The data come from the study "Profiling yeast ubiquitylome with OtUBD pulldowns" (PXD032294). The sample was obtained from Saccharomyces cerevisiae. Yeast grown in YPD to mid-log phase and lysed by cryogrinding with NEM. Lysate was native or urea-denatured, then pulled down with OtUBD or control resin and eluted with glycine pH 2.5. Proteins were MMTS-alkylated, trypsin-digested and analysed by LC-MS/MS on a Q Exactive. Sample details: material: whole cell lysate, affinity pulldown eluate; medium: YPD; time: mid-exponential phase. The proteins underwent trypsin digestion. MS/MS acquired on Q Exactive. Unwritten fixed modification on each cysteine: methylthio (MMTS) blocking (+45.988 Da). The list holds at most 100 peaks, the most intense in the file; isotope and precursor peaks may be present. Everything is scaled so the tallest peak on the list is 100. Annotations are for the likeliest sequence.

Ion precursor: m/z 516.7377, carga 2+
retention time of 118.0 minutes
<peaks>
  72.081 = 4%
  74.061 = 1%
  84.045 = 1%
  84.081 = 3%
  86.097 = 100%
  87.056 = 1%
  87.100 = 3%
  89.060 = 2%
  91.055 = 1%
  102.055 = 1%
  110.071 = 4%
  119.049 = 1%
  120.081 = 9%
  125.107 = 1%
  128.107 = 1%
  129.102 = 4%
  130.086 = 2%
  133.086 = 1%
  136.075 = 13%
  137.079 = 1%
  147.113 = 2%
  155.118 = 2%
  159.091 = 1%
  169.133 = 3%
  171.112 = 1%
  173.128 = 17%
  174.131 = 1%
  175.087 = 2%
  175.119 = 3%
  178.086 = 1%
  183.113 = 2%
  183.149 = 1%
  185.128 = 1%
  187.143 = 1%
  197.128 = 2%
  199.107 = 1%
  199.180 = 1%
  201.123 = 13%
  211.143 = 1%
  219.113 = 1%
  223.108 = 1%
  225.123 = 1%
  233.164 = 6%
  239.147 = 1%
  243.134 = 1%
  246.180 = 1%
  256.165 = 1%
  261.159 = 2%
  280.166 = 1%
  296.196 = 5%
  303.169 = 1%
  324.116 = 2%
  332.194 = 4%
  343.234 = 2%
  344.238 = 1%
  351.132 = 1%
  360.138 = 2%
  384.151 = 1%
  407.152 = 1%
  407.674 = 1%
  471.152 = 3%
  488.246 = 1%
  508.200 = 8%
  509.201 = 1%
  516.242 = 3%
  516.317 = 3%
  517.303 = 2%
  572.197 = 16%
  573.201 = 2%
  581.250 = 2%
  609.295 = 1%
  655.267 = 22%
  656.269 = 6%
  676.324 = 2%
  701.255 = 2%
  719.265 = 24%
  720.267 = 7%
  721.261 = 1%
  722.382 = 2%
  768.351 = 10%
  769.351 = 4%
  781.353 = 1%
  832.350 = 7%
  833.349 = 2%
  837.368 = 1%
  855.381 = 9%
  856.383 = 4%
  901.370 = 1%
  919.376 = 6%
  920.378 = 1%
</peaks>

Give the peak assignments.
[(175.119, "y1 +R"), (324.116, "y2 +C"), (471.152, "y3 +M(ox)"), (572.197, "y4 +T"), (719.265, "y5 +F"), (360.138, "y5^2"), (832.350, "y6 +I"), (919.376, "y7 +S"), (201.123, "b2 +LS"), (407.152, "y3-CH4SO"), (508.200, "y4-CH4SO"), (655.267, "y5-CH4SO"), (701.255, "y5-H2O"), (351.132, "y5-H2O^2"), (768.351, "y6-CH4SO"), (407.674, "y6-H2O^2"), (855.381, "y7-CH4SO"), (901.370, "y7-H2O"), (183.113, "b2-H2O"), (296.196, "b3-H2O"), (173.128, "a2"), (233.164, "IF-CO internal"), (261.159, "IF internal"), (74.061, "immonium T"), (86.097, "immonium L/I"), (120.081, "immonium F"), (87.100, "immonium L/I+i"), (174.131, "a2+i"), (509.201, "y4-CH4SO+i"), (573.201, "y4+i"), (656.269, "y5-CH4SO+i"), (720.267, "y5+i"), (769.351, "y6-CH4SO+i"), (833.349, "y6+i"), (856.383, "y7-CH4SO+i"), (920.378, "y7+i")]

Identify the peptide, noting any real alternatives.
#1 LSIFTM(ox)CR: secure, 99%